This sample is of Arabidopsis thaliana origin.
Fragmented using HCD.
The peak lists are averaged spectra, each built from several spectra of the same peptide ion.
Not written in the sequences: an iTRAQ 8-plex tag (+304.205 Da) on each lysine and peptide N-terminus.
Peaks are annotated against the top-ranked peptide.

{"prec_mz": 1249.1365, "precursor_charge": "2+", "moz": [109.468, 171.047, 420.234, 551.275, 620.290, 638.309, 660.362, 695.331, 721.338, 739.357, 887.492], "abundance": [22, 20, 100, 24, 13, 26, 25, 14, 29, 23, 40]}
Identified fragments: {"b1+": 420.234, "b2+": 551.275, "b3-H2O+": 620.290, "b3+": 638.309, "y6+": 660.362, "b4-H2O+": 721.338, "b4+": 739.357, "y9+": 887.492}
First choice: DMSTVQNATPFNGVAPSTTVR
Confidence: fairly confident
Modified residues: only the fixed ones
Molecular formula: C99[13C]7H173N30[15N]O36S
Calculated mass: 2496.2585 Da
Intensity explained: 83%
Cleavages seen: 6 of 20
Residues whose order the peaks leave open: V5-N12, G13-A15, P16-R21